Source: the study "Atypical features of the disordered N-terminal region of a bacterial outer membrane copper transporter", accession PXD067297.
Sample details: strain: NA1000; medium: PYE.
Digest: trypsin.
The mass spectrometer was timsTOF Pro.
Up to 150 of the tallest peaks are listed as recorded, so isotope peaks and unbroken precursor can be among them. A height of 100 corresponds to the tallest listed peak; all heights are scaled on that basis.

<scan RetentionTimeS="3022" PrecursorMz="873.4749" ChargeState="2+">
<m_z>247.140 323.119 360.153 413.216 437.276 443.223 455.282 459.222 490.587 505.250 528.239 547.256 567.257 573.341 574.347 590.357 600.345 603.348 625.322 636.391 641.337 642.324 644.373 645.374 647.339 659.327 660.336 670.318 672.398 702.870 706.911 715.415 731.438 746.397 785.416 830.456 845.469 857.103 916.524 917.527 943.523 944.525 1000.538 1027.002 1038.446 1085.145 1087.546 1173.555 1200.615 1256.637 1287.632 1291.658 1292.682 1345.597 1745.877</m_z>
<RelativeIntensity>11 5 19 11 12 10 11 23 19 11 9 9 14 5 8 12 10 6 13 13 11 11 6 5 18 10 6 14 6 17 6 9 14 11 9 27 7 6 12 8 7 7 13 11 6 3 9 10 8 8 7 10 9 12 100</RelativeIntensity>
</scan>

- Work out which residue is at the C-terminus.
  Residue: arginine (R).

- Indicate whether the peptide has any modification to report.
  Yes. Modification list: deamidation on N9.

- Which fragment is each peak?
  - 702.870: y13 2+
- 1000.538: y10
- 437.276: b4-H2O
- 916.524: b8
- 746.397: b6
- 455.282: b4
- 600.345: b5-H2O
- 1291.658: y12
- 443.223: y4-NH3
- 715.415: y7
- 785.416: b7-H2O
- 917.527: b8 M+1
- 944.525: y9 M+1
- 943.523: y9
- 644.373: y6
- 573.341: y5

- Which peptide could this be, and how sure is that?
  1) ELVIYQGLN[Deamidated]AALLDGR (98%)

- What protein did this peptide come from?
  Vitamin B12 receptor (CCNA_01826, A0A0H3C7I0), residues 275 to 290.

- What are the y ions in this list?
  y5, y6, y7, y9, y10, y12 and y13.